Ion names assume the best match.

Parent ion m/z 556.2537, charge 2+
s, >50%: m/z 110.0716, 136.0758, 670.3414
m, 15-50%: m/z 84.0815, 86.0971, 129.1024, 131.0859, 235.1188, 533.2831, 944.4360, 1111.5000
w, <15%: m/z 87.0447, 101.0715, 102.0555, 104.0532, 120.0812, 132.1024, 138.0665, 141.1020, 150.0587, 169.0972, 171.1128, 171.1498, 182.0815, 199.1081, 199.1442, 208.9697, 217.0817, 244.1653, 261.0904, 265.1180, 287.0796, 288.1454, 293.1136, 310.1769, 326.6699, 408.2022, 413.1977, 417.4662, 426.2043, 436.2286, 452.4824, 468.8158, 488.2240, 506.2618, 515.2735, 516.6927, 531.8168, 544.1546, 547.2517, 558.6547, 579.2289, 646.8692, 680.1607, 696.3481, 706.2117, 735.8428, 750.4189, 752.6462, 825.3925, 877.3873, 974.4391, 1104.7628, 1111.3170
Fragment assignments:
m/z 150.0587: y1 +M
m/z 579.2289: y4 +HYE
m/z 877.3873: y8
m/z 974.4391: y9 +P
m/z 235.1188: b2 +HP
m/z 533.2831: b6
m/z 670.3414: b7 +H
m/z 261.0904: y2-H2O
m/z 288.1454: b3-H2O
m/z 515.2735: b6-H2O
m/z 326.6699: b7-H2O++
m/z 408.2022: b8-H2O++
m/z 944.4360: b9-H2O
m/z 547.2517: precursor-H2O++
m/z 1111.5000: precursor
m/z 141.1020: internal PA-CO
m/z 169.0972: internal PA
m/z 171.1128: internal GI
m/z 265.1180: internal YE-CO
m/z 293.1136: internal YE
m/z 86.0971: Imm-L/I
m/z 102.0555: Imm-E
m/z 104.0532: Imm-M
m/z 110.0716: Imm-H
m/z 136.0758: Imm-Y
Top hit: HPAGGIHYEM, confident, 99%
Modifications: none
Theoretical neutral mass: 1110.4917 Da
Mass error: +1.1 ppm
Explained intensity: 64%
Bonds covered: 5 of 9
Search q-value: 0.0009
Protein: Tyrosine-protein phosphatase non-receptor type 12 (PTPN12, Q05209)
Residues: 726-735

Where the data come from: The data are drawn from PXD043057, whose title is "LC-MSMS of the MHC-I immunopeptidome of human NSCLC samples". Sample origin: Homo sapiens. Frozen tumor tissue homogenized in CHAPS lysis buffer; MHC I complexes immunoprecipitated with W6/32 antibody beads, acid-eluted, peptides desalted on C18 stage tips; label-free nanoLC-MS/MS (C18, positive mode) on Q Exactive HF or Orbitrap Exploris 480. Recorded for this sample: material: lung tumor tissue; clinical group: non-small cell lung carcinoma; extract: MHC class I immunoprecipitation (W6/32), eluted peptides. No enzymatic digestion preceded the measurement of these peptides.